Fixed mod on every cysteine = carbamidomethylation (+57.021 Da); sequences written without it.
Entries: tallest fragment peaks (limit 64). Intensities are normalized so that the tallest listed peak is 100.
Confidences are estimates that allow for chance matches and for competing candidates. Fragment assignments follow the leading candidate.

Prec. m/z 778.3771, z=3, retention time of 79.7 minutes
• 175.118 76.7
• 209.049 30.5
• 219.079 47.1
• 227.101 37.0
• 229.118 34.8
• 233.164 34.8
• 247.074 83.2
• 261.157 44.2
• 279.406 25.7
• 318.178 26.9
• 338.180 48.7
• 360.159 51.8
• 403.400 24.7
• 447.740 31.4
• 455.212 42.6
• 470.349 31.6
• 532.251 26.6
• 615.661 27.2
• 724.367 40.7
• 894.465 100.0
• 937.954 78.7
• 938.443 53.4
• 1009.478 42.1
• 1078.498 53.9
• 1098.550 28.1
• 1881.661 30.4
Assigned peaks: y1 at 175.118 | a2 at 219.079 | int. DL at 229.118 | b2 at 247.074 | y2 at 338.180 | b3 at 360.159 | y7 2+ at 447.740 | y5 at 724.367 | y7 at 894.465 | y15 2+ at 937.954 | y8 at 1009.478 | b9 at 1078.498
Call: MDLVGYRQDVFDGIEKEYR
Posterior probability: 0.99
Modified residues: none; Molecular formula: C103H157N27O33S; Share of listed intensity explained: 60%; Protein: sulfate adenylyltransferase (cysNC, A0A0K2G723); Organism: Nitrospira moscoviensis; Precursor neutral mass: 2332.109 Da; Order not fixed by the main ion series: M1-D2, G5-D9, V10-F11, G13-I14, E15-E17

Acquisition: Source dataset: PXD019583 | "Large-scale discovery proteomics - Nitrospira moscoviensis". Sample species: Nitrospira moscoviensis. Sample conditions: run type: fraction series; strain: M-1; genome: NZ_CP011801.1; material: cells; medium: NOB mineral salts medium with nitrite; setting: membrane bioreactor, steady state; extract: soluble protein fraction, high pH reversed-phase fractionated; fraction: high pH fraction 8. Protease: trypsin. Instrument: Q Exactive.